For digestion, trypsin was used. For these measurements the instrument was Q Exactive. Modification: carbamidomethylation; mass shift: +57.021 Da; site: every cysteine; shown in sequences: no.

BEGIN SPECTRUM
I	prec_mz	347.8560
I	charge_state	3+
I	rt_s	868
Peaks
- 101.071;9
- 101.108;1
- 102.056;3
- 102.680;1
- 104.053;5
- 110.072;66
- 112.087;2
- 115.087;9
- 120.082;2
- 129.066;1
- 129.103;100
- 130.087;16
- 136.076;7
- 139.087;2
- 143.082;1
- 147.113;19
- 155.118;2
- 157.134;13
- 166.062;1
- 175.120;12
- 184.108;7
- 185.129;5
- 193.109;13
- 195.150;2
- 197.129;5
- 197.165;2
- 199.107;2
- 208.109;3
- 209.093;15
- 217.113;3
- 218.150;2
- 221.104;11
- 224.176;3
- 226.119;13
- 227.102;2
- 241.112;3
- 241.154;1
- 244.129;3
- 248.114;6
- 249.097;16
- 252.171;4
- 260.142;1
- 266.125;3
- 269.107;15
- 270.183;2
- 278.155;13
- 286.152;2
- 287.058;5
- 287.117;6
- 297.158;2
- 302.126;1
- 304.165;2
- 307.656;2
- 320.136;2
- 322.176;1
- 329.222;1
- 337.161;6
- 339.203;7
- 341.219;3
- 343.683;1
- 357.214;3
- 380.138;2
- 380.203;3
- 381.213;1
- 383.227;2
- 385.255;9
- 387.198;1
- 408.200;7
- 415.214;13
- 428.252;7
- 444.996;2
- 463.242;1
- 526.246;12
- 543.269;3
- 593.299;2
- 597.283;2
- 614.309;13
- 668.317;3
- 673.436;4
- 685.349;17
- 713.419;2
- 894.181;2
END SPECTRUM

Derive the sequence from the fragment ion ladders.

For precursor m/z 347.8560 and charge 3+: neutral mass 1040.546 Da.

y ladder as read from the C-terminus, with water plus a proton (19.018) as the base:
y1 147.113: +128.095 = K
y2 278.155: +131.042 = M
y3 415.214: +137.059 = H
y4 543.269: +128.055 = Q
y5 614.309: +71.040 = A
y6 685.349: +71.040 = A
Final y -> MH+: 356.20 = a gap, not read here

b series, N-terminal end first, starting from the mass of a proton (1.007):
b2 244.129: +243.122 = maybe D + K, or R + S; order not shown
b3 357.214: +113.085 = L/I
b4 428.252: +71.038 = A

Combined: [gap 243.122]LAAQHMK. These steps give only the mass of each gap. L = Leu or Ile.

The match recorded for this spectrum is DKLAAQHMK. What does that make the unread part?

The gap of 243.122 is DK, calculated 243.122.
The whole peptide comes to 1040.544 Da, against 1040.546 measured.

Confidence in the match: 99%
Fragment annotation:
129.103  y1-H2O
110.072  immonium H
147.113  y1
685.349  y6
130.087  y1-NH3
278.155  y2
415.214  y3
226.119  b2-H2O
614.309  y5
526.246  y4-NH3
101.071  immonium Q
339.203  b3-H2O
408.200  internal AAQH
428.252  b4
337.161  internal AQH
104.053  immonium M
357.214  b3
543.269  y4
244.129  b2
668.317  y6-NH3
208.109  y3^2+
597.283  y5-NH3
307.656  y5^2+
227.102  b2-NH3
260.142  y2-H2O
329.222  a3
101.108  immonium K